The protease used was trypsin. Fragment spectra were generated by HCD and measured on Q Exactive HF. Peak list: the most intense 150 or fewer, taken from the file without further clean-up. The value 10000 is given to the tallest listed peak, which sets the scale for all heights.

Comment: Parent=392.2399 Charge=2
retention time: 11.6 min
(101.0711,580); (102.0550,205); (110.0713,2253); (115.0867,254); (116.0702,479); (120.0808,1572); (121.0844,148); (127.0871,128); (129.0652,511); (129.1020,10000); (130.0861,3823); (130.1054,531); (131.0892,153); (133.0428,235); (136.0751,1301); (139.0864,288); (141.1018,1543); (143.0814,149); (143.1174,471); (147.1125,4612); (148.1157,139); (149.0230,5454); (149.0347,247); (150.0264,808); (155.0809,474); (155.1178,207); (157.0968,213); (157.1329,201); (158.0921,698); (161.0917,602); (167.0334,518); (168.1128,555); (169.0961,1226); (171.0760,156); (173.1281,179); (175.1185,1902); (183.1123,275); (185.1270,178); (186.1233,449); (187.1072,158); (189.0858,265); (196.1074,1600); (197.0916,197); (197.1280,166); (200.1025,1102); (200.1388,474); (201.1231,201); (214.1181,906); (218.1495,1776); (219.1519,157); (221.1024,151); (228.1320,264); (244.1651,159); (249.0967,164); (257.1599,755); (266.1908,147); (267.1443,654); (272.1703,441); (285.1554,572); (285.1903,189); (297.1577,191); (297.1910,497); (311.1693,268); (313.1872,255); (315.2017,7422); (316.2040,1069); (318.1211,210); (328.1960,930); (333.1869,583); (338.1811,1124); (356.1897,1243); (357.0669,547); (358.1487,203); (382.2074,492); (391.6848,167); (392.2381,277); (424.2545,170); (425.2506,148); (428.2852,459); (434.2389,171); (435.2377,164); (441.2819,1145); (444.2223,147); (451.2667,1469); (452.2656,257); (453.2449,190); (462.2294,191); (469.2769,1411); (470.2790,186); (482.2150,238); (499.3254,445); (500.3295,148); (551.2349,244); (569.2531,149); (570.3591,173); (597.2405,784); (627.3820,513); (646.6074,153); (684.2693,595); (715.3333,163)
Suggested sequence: [+27.9949]-KGAAIPAK, 0.90
Mods: formylation on the N-terminus; Monoisotopic mass: 782.4650 Da; Precursor error: +0.3 ppm; Bonds covered: 7 of 7; Observed mass: 782.465 Da; Order taken from the database: none
Peak annotations: y1 = 147.11, y2 = 218.15, y3 = 315.20, y4 = 428.29, y5 = 499.33, y6 = 570.36, y7 = 627.38, b1 = 157.10, b2 = 214.12, b3 = 285.16, b4 = 356.19, b5 = 469.28, y1-NH3 = 130.09, y2-H2O = 200.14, y2-NH3 = 201.12, y3-H2O = 297.19, b2-H2O = 196.11, b2-NH3 = 197.09, b3-H2O = 267.14, b4-H2O = 338.18, b5-H2O = 451.27, a1 = 129.10, a2 = 186.12, a3 = 257.16, a4 = 328.20, a5 = 441.28, parent^2 = 392.24, internal GA-CO = 101.07, internal AA-CO = 115.09, internal GA = 129.07, internal PA-CO = 141.10, internal AA = 143.08, internal AI-CO = 157.13, internal PA = 169.10, internal AI = 185.13, internal GAA = 200.10, internal GAAI = 313.19, a1 isotope = 130.11, y1-NH3 isotope = 131.09, y1 isotope = 148.12, y2 isotope = 219.15, y3 isotope = 316.20, b5-H2O isotope = 452.27, b5 isotope = 470.28, y5 isotope = 500.33